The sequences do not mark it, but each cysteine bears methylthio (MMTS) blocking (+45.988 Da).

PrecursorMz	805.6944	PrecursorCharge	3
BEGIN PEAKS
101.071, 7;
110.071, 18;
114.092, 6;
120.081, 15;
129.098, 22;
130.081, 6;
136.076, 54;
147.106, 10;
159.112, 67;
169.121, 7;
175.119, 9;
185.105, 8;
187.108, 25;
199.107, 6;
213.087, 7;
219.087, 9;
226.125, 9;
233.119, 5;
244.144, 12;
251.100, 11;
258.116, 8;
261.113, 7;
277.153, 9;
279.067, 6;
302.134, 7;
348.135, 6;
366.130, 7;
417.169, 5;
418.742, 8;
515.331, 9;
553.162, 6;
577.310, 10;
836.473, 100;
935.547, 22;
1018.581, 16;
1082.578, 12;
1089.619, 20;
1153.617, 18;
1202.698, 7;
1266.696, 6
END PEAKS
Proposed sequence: SVDDYQECYLAM[Oxidation]VPSHAVVAR
Posterior probability: 99%
PTMs: oxidation on M12; Chemical formula: C103H159N27O34S3; Precursor error: -3.8 ppm; Intensity explained: 70%; From protein: Serotransferrin (TF, Q29443); Residues: 257-277; Protein's organism: Bos taurus; Measured neutral mass: 2414.061 Da; Residues whose order the peaks leave open: S1-V2, D4-Y9, P14-H16, A17-A20
What each peak is: 101.071 Q immonium | 110.071 H immonium | 136.076 Y immonium | 159.112 a2 | 175.119 y1 | 187.108 b2 | 277.153 internal YL | 302.134 b3 | 418.742 y8++ | 515.331 y5 | 577.310 y11++ | 836.473 y8 | 935.547 y9 | 1018.581 y10-CH4SO | 1082.578 y10 | 1089.619 y11-CH4SO | 1153.617 y11 | 1202.698 y12-CH4SO | 1266.696 y12

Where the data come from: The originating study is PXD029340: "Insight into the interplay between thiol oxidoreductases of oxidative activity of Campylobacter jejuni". The sample was sourced from Campylobacter jejuni subsp. jejuni 81116. Experimental condition: strain: 81116; genome: CP000814; material: cells; extract: periplasmic proteins (osmotic shock, TCA precipitation); medium: BHI with 5% fetal bovine serum; time: 16-18 h; setting: microaerobic, 37 °C. Protease used: trypsin. Spectrometer: Q Exactive.